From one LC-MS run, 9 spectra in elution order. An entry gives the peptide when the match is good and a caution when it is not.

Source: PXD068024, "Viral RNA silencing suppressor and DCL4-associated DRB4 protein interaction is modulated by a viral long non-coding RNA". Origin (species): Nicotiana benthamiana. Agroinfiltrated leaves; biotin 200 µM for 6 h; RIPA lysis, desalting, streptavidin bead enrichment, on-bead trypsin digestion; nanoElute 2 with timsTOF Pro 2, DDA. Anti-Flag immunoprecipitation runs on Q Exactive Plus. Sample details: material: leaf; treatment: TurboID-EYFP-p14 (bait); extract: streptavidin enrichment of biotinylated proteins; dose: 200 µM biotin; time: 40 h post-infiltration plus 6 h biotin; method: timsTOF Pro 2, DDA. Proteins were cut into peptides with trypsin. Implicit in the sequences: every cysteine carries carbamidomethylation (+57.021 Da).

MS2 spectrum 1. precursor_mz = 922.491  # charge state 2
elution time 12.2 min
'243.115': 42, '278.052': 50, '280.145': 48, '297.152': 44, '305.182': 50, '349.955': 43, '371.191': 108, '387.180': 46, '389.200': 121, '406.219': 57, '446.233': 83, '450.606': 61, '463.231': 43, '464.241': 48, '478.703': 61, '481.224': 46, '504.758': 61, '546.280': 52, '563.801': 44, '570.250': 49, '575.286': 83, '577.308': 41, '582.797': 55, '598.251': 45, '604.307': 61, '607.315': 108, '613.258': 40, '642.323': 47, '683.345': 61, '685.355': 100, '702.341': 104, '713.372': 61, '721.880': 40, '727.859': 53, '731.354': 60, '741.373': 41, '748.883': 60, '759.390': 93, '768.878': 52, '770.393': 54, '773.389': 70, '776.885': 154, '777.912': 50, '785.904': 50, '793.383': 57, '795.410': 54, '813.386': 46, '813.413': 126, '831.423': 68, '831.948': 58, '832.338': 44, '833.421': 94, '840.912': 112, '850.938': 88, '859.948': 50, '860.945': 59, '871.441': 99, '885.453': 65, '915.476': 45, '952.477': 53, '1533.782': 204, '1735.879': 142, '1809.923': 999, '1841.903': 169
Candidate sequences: no confident match

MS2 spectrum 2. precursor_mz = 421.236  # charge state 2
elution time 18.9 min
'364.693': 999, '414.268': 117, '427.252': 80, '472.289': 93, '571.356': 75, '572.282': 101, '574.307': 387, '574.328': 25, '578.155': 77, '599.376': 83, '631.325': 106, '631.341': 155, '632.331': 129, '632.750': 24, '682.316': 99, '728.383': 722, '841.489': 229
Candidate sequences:
1. LPGWVNR (0.60)
Explained peaks:
- 574.307: y4
- 631.325: y5
- 728.383: y6
- 364.693: y6²⁺

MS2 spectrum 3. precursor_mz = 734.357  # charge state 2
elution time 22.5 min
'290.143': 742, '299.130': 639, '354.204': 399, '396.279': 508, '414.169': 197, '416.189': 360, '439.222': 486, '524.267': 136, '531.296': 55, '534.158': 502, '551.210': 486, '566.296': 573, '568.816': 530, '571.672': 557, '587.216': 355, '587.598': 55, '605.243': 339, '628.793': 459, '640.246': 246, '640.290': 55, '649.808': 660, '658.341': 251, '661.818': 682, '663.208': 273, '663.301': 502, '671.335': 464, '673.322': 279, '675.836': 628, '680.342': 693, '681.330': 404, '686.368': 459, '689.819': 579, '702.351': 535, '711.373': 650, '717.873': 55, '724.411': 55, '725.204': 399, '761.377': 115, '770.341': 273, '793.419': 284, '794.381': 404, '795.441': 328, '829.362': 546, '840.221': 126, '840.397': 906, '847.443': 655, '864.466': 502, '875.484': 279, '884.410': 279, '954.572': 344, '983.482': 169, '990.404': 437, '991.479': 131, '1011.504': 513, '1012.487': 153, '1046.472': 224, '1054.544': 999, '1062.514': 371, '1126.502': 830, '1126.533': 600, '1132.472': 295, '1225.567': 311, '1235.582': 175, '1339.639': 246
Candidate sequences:
1. AGNVDM[+15.9949]ALNLYDR (0.90)
Chemical formula: C61H98N18O22S
Calculated mass: 1466.6824 Da
Explained intensity: 32%
Explained peaks:
- 290.143: y2
- 566.296: y4
- 680.342: y5
- 793.419: y6
- 864.466: y7
- 1011.504: y8
- 1126.533: y9
- 1225.567: y10
- 1339.639: y11
- 663.301: y5-NH3
- 847.443: y7-NH3
- 661.818: y11-NH3²⁺
- 689.819: y12-H2O²⁺
- 587.216: b6-NH3
- 770.341: b8-H2O
- 884.410: b9-H2O
- 702.351: precursor-CH4SO²⁺

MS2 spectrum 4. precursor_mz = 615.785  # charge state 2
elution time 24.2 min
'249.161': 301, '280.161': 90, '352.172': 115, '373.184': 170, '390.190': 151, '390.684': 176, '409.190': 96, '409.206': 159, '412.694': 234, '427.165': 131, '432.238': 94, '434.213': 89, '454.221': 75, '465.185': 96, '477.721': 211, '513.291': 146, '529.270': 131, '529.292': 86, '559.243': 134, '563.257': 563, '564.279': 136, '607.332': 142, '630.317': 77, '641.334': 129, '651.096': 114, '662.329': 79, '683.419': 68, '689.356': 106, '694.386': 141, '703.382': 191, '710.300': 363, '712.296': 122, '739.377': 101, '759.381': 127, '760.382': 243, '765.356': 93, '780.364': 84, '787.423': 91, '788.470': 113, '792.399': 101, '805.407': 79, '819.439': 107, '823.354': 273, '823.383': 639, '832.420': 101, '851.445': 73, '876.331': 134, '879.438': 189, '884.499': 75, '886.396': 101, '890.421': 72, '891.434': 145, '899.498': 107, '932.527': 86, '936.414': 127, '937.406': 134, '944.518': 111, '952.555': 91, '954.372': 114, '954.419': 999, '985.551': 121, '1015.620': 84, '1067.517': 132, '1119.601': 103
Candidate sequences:
1. LYMIM[+15.9949]EVCR (0.90)
Chemical formula: C52H87N13O15S3
Calculated mass: 1229.5607 Da
Explained intensity: 39%
Explained peaks:
- 434.213: y3
- 563.257: y4
- 710.300: y5
- 823.383: y6
- 954.419: y7
- 477.721: y7²⁺
- 559.243: y8²⁺
- 759.381: y6-CH4SO
- 890.421: y7-CH4SO
- 936.414: y7-H2O
- 937.406: y7-NH3
- 390.190: b3-H2O
- 249.161: a2

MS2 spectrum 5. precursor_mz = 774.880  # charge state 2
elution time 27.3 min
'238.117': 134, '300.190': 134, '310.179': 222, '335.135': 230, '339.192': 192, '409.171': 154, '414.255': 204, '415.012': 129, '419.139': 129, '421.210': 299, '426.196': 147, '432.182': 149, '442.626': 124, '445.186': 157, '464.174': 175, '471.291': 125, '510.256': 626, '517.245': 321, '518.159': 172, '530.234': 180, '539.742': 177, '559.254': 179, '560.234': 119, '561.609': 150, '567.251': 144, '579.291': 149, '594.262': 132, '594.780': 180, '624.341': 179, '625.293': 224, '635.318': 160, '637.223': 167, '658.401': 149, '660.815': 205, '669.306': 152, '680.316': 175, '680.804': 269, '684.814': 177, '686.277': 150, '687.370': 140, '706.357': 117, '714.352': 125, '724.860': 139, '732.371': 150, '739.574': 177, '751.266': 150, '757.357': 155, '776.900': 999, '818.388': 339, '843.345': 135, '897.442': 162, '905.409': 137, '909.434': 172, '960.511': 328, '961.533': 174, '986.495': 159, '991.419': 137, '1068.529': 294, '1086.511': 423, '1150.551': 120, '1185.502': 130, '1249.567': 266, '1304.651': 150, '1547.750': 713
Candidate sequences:
1. VSLYGNEYIEAYK (0.55)
Explained peaks:
- 310.179: y2
- 510.256: y4
- 1086.511: y9
- 1249.567: y10
- 625.293: y10²⁺
- 300.190: b3
- 897.442: y7-H2O
- 1150.551: b10-H2O

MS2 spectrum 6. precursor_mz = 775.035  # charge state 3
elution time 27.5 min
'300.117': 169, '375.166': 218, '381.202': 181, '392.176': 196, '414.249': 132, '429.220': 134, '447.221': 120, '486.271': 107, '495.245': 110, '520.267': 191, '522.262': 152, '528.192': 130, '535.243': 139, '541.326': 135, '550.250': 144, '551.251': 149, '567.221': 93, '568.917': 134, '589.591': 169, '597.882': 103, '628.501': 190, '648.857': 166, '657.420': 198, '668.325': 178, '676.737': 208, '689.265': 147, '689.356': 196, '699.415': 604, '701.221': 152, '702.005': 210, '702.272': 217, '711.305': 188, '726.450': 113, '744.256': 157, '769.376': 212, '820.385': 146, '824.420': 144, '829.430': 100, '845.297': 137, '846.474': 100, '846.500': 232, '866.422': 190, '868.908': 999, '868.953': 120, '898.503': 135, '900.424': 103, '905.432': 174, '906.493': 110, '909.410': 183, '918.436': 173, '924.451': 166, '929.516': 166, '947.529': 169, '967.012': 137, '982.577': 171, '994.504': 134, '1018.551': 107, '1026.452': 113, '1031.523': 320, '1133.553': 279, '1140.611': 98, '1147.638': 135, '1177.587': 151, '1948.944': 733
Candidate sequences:
1. TCILVSEEDEEATFVEPAKR (0.90)
Chemical formula: C99H159N25O37S
Calculated mass: 2322.1049 Da
Explained intensity: 33%
Explained peaks:
- 699.415: y6
- 846.474: y7
- 947.529: y8
- 1018.551: y9
- 868.908: y15²⁺
- 918.436: y16²⁺
- 1948.944: y17
- 1031.523: y18²⁺
- 375.166: b3
- 929.516: y8-H2O
- 769.376: precursor-NH3³⁺
- 486.271: CILV internal

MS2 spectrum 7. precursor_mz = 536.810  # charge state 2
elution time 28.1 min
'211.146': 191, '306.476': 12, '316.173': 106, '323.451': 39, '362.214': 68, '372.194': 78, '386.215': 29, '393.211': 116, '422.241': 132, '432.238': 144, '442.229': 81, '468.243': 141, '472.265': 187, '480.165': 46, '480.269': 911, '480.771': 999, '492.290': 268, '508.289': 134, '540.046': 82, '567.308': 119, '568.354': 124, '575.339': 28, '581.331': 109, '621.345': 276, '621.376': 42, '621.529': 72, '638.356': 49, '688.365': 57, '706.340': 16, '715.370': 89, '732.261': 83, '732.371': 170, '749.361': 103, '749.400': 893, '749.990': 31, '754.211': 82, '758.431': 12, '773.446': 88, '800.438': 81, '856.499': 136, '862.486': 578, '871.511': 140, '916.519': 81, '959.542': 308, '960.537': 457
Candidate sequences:
1. IPLQEVAFR (0.85)
2. LPLQEVAFR (0.05)
Chemical formula: C50H81N13O13
Calculated mass: 1071.6077 Da
Explained intensity: 59%
Explained peaks, assuming the first:
- 492.290: y4
- 621.345: y5
- 749.400: y6
- 862.486: y7
- 959.542: y8
- 480.269: y8²⁺
- 211.146: b2
- 581.331: b5
- 732.371: y6-NH3
- 638.356: PLQEVA internal
- 480.771: y8²⁺ 13C

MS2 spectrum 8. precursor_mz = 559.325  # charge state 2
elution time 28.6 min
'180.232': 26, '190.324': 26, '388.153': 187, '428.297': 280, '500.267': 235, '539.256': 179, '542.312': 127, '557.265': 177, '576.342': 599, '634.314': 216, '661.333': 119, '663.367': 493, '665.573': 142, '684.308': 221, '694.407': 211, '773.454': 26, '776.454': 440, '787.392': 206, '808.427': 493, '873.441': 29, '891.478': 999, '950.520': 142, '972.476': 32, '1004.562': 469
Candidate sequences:
1. LLDLSASTLGK (0.95)
Chemical formula: C49H88N12O17
Calculated mass: 1116.6390 Da
Explained intensity: 51%
Explained peaks:
- 576.342: y6
- 663.367: y7
- 776.454: y8
- 891.478: y9
- 1004.562: y10
- 542.312: b5

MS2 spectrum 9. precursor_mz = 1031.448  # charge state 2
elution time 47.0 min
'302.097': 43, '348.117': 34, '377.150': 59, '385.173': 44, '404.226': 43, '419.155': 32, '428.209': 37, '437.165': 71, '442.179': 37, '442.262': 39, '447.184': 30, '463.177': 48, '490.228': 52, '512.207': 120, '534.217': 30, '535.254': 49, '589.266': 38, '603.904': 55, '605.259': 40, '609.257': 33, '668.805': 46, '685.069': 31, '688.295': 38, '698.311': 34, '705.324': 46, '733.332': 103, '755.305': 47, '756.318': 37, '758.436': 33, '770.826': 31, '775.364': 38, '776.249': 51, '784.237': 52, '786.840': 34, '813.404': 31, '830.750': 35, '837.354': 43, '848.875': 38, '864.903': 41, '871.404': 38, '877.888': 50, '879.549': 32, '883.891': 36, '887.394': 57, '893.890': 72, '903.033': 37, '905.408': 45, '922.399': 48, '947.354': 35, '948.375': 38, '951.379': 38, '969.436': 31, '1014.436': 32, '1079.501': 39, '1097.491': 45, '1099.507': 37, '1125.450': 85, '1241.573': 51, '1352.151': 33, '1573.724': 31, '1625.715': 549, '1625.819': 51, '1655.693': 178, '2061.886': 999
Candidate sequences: unassigned